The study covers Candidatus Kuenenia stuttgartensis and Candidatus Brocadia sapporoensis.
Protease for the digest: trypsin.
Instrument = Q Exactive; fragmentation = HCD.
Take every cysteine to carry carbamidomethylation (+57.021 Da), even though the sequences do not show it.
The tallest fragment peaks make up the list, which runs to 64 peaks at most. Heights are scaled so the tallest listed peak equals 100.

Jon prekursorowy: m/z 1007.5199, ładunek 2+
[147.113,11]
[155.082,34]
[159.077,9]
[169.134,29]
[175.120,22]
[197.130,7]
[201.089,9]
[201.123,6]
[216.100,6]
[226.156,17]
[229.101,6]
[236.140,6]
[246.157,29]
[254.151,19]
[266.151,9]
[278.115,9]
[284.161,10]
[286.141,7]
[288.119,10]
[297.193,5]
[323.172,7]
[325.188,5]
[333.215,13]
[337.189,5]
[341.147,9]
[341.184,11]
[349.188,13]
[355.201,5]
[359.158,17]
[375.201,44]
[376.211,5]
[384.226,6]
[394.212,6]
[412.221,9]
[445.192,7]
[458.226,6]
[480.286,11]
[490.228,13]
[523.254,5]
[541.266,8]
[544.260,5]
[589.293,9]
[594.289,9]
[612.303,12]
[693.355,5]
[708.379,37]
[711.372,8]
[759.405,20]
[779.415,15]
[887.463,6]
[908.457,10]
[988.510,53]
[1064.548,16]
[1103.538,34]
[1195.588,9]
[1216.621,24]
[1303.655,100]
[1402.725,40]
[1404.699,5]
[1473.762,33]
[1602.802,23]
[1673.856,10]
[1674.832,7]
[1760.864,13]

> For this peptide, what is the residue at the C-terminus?
R, arginine.

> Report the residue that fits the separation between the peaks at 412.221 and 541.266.
A difference of 129.045 is observed; it matches glutamate (E), residue mass 129.043.

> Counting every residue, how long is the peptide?
Peptide length = 20 residues.

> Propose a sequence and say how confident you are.
1. GPVSAEAVSLDTQGLVDEAR | probable, 90%

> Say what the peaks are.
175.120 [y1] | 246.157 [y2] | 375.201 [y3] | 490.228 [y4] | 589.293 [y5] | 759.405 [y7] | 887.463 [y8] | 988.510 [y9] | 1103.538 [y10] | 1216.621 [y11] | 1303.655 [y12] | 1402.725 [y13] | 1473.762 [y14] | 1602.802 [y15] | 1673.856 [y16] | 1760.864 [y17] | 155.082 [b2] | 254.151 [b3] | 341.184 [b4] | 412.221 [b5] | 541.266 [b6] | 612.303 [b7] | 711.372 [b8] | 236.140 [b3-H2O] | 323.172 [b4-H2O] | 394.212 [b5-H2O] | 523.254 [b6-H2O] | 594.289 [b7-H2O] | 693.355 [b8-H2O] | 226.156 [a3] | 384.226 [a5] | 159.077 [int(SA)] | 169.134 [int(PV-CO)] | 197.130 [int(PV)] | 201.089 [int(AE)] | 201.123 [int(SL)] | 266.151 [int(PVS-H2O)] | 284.161 [int(PVS)] | 288.119 [int(SAE)] | 355.201 [int(PVSA)] | 359.158 [int(SAEA)] | 458.226 [int(LDTQ)]

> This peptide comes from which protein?
Probable transaldolase (fsaA, Q1Q794, Kuenenia stuttgartiensis), residues 52 to 71.

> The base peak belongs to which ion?
m/z 1303.655 corresponds to y12, i.e. the last 12 residues (SLDTQGLVDEAR), charge 1+.

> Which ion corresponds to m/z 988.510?
You are looking at y9 at m/z 988.510, which corresponds to the last 9 residues (TQGLVDEAR), charge 1+.